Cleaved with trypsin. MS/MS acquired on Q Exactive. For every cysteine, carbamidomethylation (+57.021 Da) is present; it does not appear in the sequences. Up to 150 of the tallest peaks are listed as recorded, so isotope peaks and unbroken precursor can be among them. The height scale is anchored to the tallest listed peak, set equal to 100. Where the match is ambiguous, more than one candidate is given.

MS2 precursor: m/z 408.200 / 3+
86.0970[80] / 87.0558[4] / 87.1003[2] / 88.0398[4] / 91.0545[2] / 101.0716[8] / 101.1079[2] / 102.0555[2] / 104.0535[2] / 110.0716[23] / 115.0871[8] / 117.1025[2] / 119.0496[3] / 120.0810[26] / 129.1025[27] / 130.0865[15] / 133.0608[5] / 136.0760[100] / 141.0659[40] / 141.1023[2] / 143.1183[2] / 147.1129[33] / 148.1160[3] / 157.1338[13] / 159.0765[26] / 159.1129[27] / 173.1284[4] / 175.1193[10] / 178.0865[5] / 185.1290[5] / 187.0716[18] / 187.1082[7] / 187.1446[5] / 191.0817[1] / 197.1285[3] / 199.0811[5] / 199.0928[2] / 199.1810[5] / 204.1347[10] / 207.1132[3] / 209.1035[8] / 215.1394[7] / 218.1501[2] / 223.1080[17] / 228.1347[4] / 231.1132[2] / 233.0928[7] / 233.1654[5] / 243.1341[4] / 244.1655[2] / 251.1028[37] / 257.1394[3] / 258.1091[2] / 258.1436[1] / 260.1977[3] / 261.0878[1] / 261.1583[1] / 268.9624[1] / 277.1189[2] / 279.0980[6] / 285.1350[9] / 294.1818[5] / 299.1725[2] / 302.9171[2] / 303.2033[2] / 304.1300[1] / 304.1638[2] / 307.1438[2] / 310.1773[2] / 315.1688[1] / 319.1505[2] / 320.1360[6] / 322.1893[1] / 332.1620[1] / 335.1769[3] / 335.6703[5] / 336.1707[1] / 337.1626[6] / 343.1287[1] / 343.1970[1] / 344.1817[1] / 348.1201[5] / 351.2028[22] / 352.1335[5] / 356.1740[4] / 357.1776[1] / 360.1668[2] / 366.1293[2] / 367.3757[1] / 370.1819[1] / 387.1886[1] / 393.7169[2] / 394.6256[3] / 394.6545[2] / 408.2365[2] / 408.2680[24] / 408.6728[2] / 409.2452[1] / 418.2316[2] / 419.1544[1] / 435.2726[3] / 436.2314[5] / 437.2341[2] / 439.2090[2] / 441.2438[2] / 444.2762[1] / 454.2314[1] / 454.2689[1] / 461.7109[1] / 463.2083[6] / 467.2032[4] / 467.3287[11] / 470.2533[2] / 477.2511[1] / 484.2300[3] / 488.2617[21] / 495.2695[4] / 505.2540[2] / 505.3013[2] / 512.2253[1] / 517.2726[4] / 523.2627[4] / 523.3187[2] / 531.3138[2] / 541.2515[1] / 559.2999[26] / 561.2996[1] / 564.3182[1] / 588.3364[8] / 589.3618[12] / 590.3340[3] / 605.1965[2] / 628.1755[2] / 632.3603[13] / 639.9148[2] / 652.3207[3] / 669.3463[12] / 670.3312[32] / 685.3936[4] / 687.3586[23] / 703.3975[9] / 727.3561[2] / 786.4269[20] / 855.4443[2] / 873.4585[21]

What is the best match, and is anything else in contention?
ADYSVQAHFGK (prob. 99%)

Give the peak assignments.
136.0760 Imm-Y, 251.1028 internal YS, 147.1129 y1, 670.3312 y6-NH3, 129.1025 y1-H2O, 120.0810 Imm-F, 159.0765 a2, 559.2999 y5, 110.0716 Imm-H, 687.3586 y6, 351.2028 y3, 873.4585 y8, 488.2617 y4, 786.4269 y7, 187.0716 b2, 223.1080 internal YS-CO, 130.0865 y1-NH3, 204.1347 y2, 285.1350 internal HF, 209.1035 internal AH, 101.0716 Imm-Q, 187.1082 y2-NH3, 233.0928 internal YS-H2O, 337.1626 internal QAH, 279.0980 internal DY, 348.1201 internal DYS-H2O, 335.6703 y6-NH3²⁺, 436.2314 internal VQAH, 228.1347 internal VQ, 88.0398 Imm-D, 356.1740 internal AHF, 148.1160 y1 isotope, 484.2300 internal QAHF, 257.1394 internal HF-CO, 437.2341 internal VQAH isotope, 393.7169 y7²⁺, 855.4443 y8-H2O, 366.1293 internal DYS, 470.2533 y4-H2O, 299.1725 internal VQA, 101.1079 Imm-K, 344.1817 y6²⁺, 315.1688 internal SVQ, 336.1707 y6-NH3²⁺ isotope, 419.1544 b4-H2O, 258.1436 internal HF-CO isotope, 357.1776 internal AHF isotope

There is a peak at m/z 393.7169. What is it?
At m/z 393.7169 the ion is y7²⁺, which denotes the last 7 residues (VQAHFGK), charge 2+.